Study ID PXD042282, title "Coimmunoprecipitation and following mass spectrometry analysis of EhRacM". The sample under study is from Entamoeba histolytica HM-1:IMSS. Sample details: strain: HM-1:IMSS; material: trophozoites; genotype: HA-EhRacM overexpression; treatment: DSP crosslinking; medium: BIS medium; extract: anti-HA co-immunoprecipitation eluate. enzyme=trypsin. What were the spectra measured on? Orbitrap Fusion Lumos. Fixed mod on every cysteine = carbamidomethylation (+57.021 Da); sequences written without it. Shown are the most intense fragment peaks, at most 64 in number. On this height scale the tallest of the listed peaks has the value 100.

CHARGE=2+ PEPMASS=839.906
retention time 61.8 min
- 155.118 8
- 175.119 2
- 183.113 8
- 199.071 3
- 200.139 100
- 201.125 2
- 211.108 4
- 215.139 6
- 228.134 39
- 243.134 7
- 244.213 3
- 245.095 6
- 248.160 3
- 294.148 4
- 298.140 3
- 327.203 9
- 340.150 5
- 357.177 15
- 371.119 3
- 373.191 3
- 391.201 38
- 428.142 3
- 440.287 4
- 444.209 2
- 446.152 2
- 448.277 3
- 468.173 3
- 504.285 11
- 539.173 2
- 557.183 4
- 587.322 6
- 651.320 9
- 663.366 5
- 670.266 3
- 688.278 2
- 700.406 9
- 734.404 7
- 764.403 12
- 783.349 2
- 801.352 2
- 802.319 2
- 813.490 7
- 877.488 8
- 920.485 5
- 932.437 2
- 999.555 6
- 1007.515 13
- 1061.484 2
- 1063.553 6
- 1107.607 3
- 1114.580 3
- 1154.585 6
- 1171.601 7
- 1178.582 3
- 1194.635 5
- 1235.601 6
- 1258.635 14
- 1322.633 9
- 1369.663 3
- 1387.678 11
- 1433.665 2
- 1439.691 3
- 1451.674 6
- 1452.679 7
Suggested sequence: NIESGDGEILM[Oxidation]LPM[Oxidation]K, near certain, 99%
Theoretical neutral mass: 1677.7954 Da
Explained intensity: 77%
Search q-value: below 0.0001
Measured neutral mass: 1677.797 Da
Residues the ladder does not order: N1-I2, G7-E8, M14-K15
Marked peaks: a2 = 200.139; b2-NH3 = 211.108; IE-CO internal = 215.139; b2 = 228.134; IE internal = 243.134; PM[Oxidation] internal = 245.095; y2 = 294.148; y3-CH4SO = 327.203; b3-NH3 = 340.150; b3 = 357.177; y3-H2O = 373.191; y3 = 391.201; y4-CH4SO = 440.287; b4 = 444.209; y4 = 504.285; y5-CH4SO = 587.322; y5 = 651.320; y6-CH4SO = 700.406; y6 = 764.403; b8 = 802.319; y7-CH4SO = 813.490; y7 = 877.488; y9-CH4SO = 999.555; y9 = 1063.553; y10-CH4SO = 1114.580; y11-CH4SO = 1171.601; y10 = 1178.582; y11 = 1235.601; y12-CH4SO = 1258.635; y12 = 1322.633; y13-CH4SO = 1387.678; y13-H2O = 1433.665; y13 = 1451.674; y13 M+1 = 1452.679